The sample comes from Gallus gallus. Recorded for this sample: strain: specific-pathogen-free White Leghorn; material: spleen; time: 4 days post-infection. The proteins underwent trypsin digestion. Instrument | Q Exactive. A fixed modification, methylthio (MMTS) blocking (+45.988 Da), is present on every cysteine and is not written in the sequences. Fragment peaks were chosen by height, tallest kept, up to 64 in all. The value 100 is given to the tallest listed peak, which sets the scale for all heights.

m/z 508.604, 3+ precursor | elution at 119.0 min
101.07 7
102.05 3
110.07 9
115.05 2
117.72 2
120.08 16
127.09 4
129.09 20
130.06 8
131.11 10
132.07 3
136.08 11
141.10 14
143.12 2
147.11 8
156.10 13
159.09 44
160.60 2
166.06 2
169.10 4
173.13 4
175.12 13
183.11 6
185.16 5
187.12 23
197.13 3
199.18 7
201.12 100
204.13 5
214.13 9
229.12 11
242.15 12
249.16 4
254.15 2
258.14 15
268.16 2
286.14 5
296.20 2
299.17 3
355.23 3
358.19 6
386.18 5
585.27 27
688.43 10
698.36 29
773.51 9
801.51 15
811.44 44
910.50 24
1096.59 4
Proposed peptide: DIGAAWVILGHSER
Conf.: 0.99
Not ruled out: nothing close
Modifications: none; Chemical formula: C68H106N20O20; Theoretical neutral mass: 1522.7892 Da; Explained intensity: 56%; Backbone bonds with an ion: 8 of 13; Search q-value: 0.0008; From protein: Triosephosphate isomerase (TPI1, P00940); Protein positions: 85-98; Species: Gallus gallus
Interpreted peaks: 175.12 is y1 +R; 585.27 is y5; 698.36 is y6 +L; 811.44 is y7 +I; 910.50 is y8 +V; 1096.59 is y9 +W; 229.12 is b2 +DI; 286.14 is b3 +G; 201.12 is a2; 242.15 is internal IGA; 386.18 is internal GAAW; 110.07 is imm. H; 159.09 is imm. W